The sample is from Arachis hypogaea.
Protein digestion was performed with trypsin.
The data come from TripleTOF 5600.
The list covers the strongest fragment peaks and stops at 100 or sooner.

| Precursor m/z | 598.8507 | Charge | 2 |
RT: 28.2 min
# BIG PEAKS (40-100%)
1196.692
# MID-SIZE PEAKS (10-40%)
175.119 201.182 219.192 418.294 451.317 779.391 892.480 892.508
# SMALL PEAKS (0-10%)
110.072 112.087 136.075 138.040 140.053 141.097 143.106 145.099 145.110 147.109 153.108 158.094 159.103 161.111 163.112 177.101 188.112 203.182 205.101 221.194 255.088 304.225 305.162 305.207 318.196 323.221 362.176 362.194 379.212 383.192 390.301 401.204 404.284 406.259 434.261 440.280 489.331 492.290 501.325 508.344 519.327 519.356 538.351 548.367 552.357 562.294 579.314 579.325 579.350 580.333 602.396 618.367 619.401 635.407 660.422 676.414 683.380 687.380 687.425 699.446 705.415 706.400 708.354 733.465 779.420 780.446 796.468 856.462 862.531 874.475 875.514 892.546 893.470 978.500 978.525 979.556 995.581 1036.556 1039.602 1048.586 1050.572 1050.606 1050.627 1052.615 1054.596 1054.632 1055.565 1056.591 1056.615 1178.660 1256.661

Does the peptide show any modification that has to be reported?
Yes; an iTRAQ 8-plex tag on the N-terminus.

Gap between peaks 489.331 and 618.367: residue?
Taking the difference yields 129.036, in agreement with glutamate (E), residue mass 129.043.

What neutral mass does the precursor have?
In daltons, 1195.687, from (m/z − 1.00728) × 2.

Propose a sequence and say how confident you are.
[iTRAQ8plex]-LAESLGFR
Assignment confidence: confident

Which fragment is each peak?
y1 175.119 | y3 379.212 | y4 492.290 | y5 579.325 | y6 708.354 | y7 779.391 | b1 418.294 | b2 489.331 | b3 618.367 | b4 705.415 | b6 875.514 | y1-NH3 158.094 | y2-NH3 305.162 | y3-NH3 362.176 | y5-NH3 562.294 | a1 390.301 | p 1196.692 | Imm-R-NH3 112.087

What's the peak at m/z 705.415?
Ion: b4. m/z: 705.415. Corresponds to the first 4 residues (LAES), charge 1+.

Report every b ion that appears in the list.
b1, b2, b3, b4 and b6.

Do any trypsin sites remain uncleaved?
None present.